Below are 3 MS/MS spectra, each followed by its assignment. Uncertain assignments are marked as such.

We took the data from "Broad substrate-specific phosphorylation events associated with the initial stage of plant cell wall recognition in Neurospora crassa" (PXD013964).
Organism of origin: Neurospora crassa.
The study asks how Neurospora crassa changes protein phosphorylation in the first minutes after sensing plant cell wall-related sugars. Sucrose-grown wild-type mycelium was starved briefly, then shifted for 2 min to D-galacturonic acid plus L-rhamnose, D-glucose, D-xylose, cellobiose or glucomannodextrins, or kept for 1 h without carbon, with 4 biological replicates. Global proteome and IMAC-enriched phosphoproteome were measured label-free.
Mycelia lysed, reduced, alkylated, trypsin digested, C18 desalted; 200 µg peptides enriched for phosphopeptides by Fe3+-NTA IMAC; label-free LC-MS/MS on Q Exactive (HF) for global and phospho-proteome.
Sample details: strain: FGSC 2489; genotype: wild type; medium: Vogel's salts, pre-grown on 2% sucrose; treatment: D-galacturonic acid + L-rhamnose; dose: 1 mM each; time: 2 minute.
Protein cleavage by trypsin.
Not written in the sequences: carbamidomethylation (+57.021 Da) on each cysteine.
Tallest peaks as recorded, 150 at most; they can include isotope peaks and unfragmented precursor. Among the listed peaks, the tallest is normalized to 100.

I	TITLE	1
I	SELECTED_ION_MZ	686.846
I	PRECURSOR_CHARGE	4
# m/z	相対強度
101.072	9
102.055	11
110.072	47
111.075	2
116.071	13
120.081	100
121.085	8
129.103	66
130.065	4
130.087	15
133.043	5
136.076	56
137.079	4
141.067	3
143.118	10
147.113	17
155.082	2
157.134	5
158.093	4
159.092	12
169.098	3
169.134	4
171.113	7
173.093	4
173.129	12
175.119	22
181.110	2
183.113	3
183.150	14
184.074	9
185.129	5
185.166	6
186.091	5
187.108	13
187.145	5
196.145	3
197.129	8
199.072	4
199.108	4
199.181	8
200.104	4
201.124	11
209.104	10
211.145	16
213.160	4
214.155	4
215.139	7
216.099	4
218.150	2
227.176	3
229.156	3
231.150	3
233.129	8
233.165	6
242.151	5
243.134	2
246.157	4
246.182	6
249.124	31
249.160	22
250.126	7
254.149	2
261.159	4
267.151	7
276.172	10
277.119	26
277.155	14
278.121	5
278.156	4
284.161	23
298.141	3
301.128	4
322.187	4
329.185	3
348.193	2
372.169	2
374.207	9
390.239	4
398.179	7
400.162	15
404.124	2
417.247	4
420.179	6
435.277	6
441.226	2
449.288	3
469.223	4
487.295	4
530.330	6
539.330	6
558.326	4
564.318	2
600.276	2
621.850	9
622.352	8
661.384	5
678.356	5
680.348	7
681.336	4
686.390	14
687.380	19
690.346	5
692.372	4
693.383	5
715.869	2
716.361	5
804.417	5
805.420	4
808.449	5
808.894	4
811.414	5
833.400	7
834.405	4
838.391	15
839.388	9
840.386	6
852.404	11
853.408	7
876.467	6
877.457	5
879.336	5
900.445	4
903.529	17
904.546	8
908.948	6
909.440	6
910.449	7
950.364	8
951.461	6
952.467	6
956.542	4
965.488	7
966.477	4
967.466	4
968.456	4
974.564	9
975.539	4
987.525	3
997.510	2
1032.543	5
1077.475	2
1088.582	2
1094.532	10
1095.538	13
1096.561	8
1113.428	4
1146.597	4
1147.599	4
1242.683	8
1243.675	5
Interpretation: unidentified

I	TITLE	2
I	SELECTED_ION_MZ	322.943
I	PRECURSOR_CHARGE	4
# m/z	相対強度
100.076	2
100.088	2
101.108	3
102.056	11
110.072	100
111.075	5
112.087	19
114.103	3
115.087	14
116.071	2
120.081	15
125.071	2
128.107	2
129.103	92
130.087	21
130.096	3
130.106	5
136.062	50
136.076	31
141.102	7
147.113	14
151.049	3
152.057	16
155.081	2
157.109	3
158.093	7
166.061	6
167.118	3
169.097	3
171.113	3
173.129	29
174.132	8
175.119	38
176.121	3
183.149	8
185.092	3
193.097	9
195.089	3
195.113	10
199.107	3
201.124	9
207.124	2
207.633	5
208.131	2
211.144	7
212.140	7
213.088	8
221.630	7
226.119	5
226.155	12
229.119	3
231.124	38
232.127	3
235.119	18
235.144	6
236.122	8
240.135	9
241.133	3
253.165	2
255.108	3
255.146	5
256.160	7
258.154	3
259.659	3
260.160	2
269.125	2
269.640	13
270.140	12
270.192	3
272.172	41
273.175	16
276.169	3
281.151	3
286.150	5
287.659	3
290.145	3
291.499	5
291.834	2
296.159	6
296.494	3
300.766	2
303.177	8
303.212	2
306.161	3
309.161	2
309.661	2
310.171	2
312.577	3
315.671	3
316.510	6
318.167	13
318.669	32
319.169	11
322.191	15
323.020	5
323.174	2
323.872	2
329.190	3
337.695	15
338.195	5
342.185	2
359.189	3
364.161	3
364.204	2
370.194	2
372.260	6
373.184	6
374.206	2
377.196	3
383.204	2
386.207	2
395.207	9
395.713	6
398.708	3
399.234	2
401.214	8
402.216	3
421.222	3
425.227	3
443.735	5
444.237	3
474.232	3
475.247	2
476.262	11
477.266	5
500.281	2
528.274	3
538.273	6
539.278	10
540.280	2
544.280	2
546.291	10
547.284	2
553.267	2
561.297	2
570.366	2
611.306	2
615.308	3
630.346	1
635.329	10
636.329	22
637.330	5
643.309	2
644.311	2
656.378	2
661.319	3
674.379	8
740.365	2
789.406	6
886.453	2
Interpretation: unknown

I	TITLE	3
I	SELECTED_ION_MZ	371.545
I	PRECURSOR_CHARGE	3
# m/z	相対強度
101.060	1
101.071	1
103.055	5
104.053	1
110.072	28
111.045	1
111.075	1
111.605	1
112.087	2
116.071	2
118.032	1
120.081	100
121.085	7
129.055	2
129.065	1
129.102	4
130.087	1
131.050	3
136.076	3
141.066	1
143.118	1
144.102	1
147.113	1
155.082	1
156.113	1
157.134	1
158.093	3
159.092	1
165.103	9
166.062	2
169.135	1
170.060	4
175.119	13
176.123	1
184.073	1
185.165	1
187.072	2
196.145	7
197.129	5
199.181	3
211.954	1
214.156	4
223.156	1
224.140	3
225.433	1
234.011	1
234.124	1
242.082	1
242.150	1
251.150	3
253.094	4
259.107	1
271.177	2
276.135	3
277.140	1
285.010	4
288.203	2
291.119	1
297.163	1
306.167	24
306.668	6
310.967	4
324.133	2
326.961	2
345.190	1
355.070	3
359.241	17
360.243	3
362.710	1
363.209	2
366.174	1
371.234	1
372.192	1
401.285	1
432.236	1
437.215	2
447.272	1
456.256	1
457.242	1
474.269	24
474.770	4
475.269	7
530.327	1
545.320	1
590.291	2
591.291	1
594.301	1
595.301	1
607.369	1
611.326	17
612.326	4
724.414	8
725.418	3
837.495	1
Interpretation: GIFADHALLR - 40%; or something unlisted - 60%
Peaks accounted for: imm H (110.07), imm H M+1 (111.08), imm R-17 (112.09), imm F (120.08), imm F M+1 (121.09), a2 (143.12), y1-17 (158.09), y1 (175.12), y1 M+1 (176.12), int(AD) (187.07), int(DH) (253.09), y2-17 (271.18), y2 (288.20), int(ADH) (324.13), y6(2+) (362.71), y3 (401.29), int(DHAL) (437.22), y6 (724.41), y6 M+1 (725.42)